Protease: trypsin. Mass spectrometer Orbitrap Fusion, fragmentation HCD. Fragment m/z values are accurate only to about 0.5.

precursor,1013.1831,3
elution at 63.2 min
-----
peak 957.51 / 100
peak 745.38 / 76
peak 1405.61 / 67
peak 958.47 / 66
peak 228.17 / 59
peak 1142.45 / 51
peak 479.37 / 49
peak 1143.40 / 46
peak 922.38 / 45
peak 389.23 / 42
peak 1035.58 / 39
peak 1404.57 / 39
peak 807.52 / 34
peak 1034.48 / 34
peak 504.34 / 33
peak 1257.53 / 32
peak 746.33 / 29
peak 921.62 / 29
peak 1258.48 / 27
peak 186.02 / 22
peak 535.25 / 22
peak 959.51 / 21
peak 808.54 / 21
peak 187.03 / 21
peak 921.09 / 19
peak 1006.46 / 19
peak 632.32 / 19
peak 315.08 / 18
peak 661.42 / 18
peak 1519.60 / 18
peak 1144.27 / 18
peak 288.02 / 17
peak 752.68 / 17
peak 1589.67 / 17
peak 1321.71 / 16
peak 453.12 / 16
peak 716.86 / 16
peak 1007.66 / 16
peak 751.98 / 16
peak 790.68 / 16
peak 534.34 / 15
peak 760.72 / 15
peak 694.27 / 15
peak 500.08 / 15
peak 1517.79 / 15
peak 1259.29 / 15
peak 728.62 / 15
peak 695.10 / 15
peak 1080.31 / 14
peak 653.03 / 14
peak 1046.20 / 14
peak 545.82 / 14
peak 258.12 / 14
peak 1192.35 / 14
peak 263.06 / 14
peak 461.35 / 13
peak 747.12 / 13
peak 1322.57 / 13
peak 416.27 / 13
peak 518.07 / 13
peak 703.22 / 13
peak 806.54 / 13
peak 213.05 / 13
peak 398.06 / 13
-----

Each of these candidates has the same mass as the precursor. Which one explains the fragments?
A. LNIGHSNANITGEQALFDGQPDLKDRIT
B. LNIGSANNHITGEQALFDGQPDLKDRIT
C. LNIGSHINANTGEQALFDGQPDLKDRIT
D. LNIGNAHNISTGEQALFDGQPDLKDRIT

A, i.e. LNIGHSNANITGEQALFDGQPDLKDRIT.

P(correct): 99%
Annotated peaks:
389.23 → y3 +RIT
504.34 → y4 +D
632.32 → y5 +K
745.38 → y6 +L
957.51 → y8 +PD
479.37 → y8++
1142.45 → y10 +GQ
1257.53 → y11 +D
1404.57 → y12 +F
1517.79 → y13 +L
1405.61 → y26++
228.17 → b2 +LN
398.06 → b4 +IG
535.25 → b5 +H
807.52 → b8 +SNA
461.35 → b9++ +N
1034.48 → b10 +I
1321.71 → b13 +TGE
661.42 → b13++
760.72 → b15++ +QA
751.98 → b15-H2O++
1006.46 → a10
518.07 → b10++ or b5-NH3
746.33 → y6 isotope
808.54 → b8 isotope
958.47 → y8 isotope
1143.40 → y10 isotope
1258.48 → y11 isotope
1322.57 → b13 isotope